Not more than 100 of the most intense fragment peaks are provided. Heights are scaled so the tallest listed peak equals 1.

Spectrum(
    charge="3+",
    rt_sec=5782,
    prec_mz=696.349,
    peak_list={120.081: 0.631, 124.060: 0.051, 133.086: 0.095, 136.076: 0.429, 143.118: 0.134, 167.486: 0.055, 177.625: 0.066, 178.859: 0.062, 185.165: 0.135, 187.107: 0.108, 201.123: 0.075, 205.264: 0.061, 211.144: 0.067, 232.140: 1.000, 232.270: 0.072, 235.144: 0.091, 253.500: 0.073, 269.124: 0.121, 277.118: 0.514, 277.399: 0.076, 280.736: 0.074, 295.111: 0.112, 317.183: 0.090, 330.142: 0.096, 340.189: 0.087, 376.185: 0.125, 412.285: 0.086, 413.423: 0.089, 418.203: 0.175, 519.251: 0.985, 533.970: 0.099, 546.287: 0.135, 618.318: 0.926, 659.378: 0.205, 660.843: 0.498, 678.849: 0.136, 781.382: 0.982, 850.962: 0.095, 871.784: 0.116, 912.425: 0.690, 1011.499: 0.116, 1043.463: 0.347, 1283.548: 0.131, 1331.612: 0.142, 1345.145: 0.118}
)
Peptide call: GLFEVLVGTQMMYVTADGR, 0.99
Molecular formula: C92H147N23O28S2; Backbone bonds with an ion: 9 of 18; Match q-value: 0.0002; Protein: Thiol:disulfide interchange protein (THSYN_14465, A0A2K8U8W3); Observed mass: 2086.025 Da; Order not shown by the fragments: G1-V5, V7-Q10, A16-D17, G18-R19
Fragment matches: 120.081 (immonium F), 136.076 (immonium Y), 143.118 (a2), 201.123 (VT internal), 232.140 (y2), 277.118 (FE internal), 295.111 (MY internal), 330.142 (y3-NH3), 376.185 (FEV internal), 418.203 (y4), 519.251 (y5), 546.287 (b5), 618.318 (y6), 659.378 (b6), 781.382 (y7), 912.425 (y8), 1043.463 (y9)

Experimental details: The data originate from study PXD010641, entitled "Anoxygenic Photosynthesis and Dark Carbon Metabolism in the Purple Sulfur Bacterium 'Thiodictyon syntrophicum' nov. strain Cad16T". Sample origin: Candidatus Thiodictyon syntrophicum str. Cad16. Cell pellets lysed in sodium deoxycholate, sonicated, digested with iST kit; nanoLC C18 column, Q Exactive DDA, label-free quantification with MaxQuant. Conditions of this sample: strain: Cad16T; genome: GCA_002813775.1; material: cells from in situ dialysis bag culture; medium: autotrophic Pfennig's medium II; setting: Lake Cadagno chemocline, in situ. Digestion enzyme: trypsin. The measurements used Q Exactive as the mass spectrometer and HCD for fragmentation.